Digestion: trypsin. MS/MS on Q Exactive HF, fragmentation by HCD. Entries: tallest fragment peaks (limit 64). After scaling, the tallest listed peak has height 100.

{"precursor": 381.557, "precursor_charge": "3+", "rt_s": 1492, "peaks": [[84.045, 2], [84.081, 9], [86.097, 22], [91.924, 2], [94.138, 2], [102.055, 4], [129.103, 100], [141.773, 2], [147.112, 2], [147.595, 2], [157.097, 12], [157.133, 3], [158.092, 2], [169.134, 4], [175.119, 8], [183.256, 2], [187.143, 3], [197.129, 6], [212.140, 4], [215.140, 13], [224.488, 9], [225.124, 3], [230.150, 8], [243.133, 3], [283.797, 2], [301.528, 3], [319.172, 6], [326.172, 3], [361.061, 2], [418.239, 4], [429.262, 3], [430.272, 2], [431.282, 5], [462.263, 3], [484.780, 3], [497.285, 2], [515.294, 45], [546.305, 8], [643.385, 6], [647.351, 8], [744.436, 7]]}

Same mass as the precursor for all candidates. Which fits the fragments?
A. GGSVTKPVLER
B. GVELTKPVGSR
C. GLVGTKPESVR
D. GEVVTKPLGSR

B, which is GVELTKPVGSR. Matched b and y ions stand at 2 for A, 9 for B, 2 for C and 4 for D.

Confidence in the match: almost certain, 99%
Labelled peaks:
| m/z | ion |
|---|---|
| 175.119 | y1 |
| 319.172 | y3 |
| 418.239 | y4 |
| 515.294 | y5 |
| 643.385 | y6 |
| 744.436 | y7 |
| 429.262 | y8^2 |
| 157.097 | b2 |
| 484.780 | b10^2 |
| 158.092 | y1-NH3 |
| 497.285 | y5-H2O |
| 129.103 | a2 |
| 169.134 | internal PV-CO |
| 187.143 | internal LT-CO |
| 197.129 | internal PV |
| 212.140 | internal TK-H2O |
| 215.140 | internal LT |
| 225.124 | internal EL-H2O |
| 230.150 | internal TK |
| 243.133 | internal EL |
| 84.045 | E-H2O immonium |
| 84.081 | K-NH3 immonium |
| 86.097 | L/I immonium |
| 102.055 | E immonium |